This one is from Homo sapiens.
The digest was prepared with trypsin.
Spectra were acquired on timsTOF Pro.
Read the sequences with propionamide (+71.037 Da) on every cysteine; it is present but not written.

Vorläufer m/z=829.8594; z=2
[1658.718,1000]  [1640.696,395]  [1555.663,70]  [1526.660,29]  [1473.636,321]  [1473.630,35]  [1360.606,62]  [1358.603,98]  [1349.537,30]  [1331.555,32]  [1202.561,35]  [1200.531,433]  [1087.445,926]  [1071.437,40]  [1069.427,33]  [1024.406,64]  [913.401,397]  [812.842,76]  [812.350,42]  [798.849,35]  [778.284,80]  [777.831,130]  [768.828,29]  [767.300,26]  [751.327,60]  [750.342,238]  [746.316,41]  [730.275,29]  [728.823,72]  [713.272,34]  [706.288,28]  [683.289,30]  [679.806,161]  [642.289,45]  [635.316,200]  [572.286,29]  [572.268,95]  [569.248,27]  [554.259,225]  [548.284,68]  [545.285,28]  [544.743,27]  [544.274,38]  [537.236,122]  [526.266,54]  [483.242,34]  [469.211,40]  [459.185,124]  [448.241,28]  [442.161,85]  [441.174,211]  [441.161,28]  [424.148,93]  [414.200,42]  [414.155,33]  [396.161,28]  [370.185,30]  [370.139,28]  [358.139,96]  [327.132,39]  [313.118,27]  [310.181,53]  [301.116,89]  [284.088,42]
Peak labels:
  310.181 y2
  548.284 y4
  635.316 y5
  750.342 y6
  913.401 y7
  1087.445 y8
  1200.531 y9
  1358.603 y11
  679.806 y11²⁺
  1473.630 y12
  301.116 b3
  358.139 b4
  459.185 b5
  572.268 b6
  746.316 b7
  1024.406 b9
  1349.537 b12
  1069.427 y8-H2O
  642.289 y10-H2O²⁺
  1526.660 y13-H2O
  284.088 b3-NH3
  441.174 b5-H2O
  442.161 b5-NH3
  554.259 b6-H2O
  544.274 a6
  1658.718 precursor
Assignment: NADGTICYDSTHYK (confident)
Formula: C70H103N19O26S | Bond coverage: 10 of 13 | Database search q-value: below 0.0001 | Taxon: Homo sapiens | Observed mass: 1657.704 Da | Residues the ladder does not order: N1-A2, T11-H12, Y13-K14